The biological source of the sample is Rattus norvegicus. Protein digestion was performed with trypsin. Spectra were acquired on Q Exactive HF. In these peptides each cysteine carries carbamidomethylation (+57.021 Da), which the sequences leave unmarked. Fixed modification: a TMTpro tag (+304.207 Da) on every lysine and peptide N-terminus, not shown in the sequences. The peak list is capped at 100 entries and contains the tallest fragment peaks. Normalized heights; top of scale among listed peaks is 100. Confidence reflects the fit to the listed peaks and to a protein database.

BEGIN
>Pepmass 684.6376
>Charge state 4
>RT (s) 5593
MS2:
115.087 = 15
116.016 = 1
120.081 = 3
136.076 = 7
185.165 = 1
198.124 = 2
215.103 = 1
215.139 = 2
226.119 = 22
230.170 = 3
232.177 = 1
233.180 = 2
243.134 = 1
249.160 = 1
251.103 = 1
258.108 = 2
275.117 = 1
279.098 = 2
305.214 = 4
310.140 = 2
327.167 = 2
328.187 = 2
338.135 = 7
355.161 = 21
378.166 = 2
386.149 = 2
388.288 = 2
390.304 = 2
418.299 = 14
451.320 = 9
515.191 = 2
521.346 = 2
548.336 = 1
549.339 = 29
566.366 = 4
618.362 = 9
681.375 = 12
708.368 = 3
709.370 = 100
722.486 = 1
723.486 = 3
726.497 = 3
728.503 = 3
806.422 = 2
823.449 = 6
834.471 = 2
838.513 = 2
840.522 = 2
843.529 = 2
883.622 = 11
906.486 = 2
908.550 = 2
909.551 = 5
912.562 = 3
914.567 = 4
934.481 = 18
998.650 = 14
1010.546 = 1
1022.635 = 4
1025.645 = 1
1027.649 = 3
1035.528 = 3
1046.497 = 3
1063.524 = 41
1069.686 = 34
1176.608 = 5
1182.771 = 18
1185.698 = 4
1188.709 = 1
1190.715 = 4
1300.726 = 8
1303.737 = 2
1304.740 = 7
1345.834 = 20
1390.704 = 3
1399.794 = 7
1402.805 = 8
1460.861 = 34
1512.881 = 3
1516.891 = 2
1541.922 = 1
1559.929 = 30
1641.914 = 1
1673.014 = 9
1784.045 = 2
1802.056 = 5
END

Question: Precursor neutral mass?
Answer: A neutral mass of 2734.521 Da follows from (m/z − 1.00728) × 4.

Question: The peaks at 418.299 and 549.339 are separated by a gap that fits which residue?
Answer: Gap of 131.040 observed, consistent with residue mass 131.040 for methionine (M).

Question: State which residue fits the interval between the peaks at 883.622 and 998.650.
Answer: The spacing of 115.028 matches aspartate (D), whose residue mass is 115.027.

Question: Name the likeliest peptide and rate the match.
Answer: LMCPQEIVDYIADKK (0.99)

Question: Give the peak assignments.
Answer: imm(Y) at 136.08 | int(PQ-CO) at 198.12 | int(VD) at 215.10 | int(EI-CO) at 215.14 | int(PQ) at 226.12 | int(EI) at 243.13 | int(DY-CO) at 251.10 | int(QE) at 258.11 | int(DY) at 279.10 | tag ion at 305.21 | int(IVD) at 328.19 | int(PQE) at 355.16 | int(VDY) at 378.17 | int(CPQ) at 386.15 | a1+ at 390.30 | b1+ at 418.30 | y1+ at 451.32 | int(CPQE) at 515.19 | a2+ at 521.35 | int(DK) at 548.34 | b2+ at 549.34 | a3+ at 681.38 | b3+ at 709.37 | b4+ at 806.42 | y2+ at 883.62 | a5+ at 906.49 | b5+ at 934.48 | y3+ at 998.65 | a6+ at 1035.53 | b6-NH3+ at 1046.50 | b6+ at 1063.52 | y4+ at 1069.69 | b7+ at 1176.61 | y5+ at 1182.77 | y6+ at 1345.83 | b9+ at 1390.70 | y7+ at 1460.86 | y8-H2O+ at 1541.92 | y8+ at 1559.93 | y9+ at 1673.01 | y10-H2O+ at 1784.05 | y10+ at 1802.06

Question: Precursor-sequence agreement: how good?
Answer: The calculated m/z comes out at 684.6378, for an error of -0.2 ppm.

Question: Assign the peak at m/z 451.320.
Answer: The peak at m/z 451.320 belongs to y1+, i.e. the last residue (K), charge 1+.